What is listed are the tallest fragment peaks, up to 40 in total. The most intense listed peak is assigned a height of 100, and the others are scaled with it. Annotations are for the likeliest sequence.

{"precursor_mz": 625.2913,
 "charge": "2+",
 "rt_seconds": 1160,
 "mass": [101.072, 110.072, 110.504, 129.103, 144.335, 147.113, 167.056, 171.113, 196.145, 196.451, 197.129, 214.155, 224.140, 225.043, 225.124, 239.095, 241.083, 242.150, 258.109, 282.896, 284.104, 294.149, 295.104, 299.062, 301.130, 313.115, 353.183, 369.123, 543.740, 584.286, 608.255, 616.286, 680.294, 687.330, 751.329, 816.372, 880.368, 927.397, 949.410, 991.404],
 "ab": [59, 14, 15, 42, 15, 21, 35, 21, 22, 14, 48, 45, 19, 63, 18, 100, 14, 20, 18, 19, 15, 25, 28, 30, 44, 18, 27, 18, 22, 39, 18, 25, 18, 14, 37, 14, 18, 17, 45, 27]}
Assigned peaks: y(1) +K (147.113) | y(2) +M(ox) (294.149) | y(5) +EEQ (680.294) | y(6) +A (751.329) | y(7) +E (880.368) | b(2) +QL (242.150) | y(1)-H2O (129.103) | y(6)-CH4SO (687.330) | y(7)-CH4SO (816.372) | y(8)-NH3 (991.404) | b(2)-H2O (224.140) | b(2)-NH3 (225.124) | b(3)-NH3 (353.183) | a(1) (101.072) | a(2) (214.155) | prec-H2O++ (616.286)
Likeliest peptide: QLQEAEEQM(ox)K - 0.99
Share of listed intensity explained: 38%
Bond coverage: 6 of 9
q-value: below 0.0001
From protein: Si:dkey-29p10.4 (si:dkey-29p10.4, A0A671X430)
Precursor neutral mass: 1248.568 Da
Residues the ladder does not order: Q1-L2, E6-Q8

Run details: Species sampled: Sparus aurata. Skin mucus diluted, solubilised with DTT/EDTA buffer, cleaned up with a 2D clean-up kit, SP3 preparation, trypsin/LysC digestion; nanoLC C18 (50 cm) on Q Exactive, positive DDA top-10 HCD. Sample conditions: material: skin mucus; treatment: repeated net-handling. Proteins were digested with trypsin. Instrument used: Q Exactive.